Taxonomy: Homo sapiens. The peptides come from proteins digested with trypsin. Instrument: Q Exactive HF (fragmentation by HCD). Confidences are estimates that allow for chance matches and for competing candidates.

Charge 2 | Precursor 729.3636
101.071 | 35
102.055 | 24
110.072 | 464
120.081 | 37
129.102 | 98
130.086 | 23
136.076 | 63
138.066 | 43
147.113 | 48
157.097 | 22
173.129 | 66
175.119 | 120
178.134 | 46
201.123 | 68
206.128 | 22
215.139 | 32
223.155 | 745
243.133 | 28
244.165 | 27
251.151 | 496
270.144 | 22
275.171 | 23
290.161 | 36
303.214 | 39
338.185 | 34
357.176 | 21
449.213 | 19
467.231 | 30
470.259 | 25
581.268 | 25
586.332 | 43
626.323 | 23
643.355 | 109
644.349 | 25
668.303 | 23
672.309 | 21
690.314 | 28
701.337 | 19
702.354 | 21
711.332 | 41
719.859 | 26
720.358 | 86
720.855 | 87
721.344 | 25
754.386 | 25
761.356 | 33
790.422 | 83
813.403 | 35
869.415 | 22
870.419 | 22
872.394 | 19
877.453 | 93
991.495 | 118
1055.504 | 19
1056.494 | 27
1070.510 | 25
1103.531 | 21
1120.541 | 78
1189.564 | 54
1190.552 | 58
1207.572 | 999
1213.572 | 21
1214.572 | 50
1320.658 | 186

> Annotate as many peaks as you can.
175.119 = y1 | 586.332 = y6 | 643.355 = y7 | 790.422 = y8 | 877.453 = y9 | 991.495 = y10 | 1120.541 = y11 | 1207.572 = y12 | 1320.658 = y13 | 251.151 = b2 | 338.185 = b3 | 467.231 = b4 | 581.268 = b5 | 668.303 = b6 | 872.394 = b8 | 626.323 = y7-NH3 | 1189.564 = y12-H2O | 1190.552 = y12-NH3 | 449.213 = b4-H2O | 223.155 = a2 | 720.358 = prec-H2O²⁺ | 720.855 = prec-NH3²⁺ | 173.129 = IS-CO internal | 201.123 = IS internal | 102.055 = E immonium | 110.072 = H immonium | 120.081 = F immonium

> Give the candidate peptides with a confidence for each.
1. HISENSFGPSGGLR | 99%

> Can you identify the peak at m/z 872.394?
m/z 872.394 = b8; the first 8 residues (HISENSFG), charge 1+.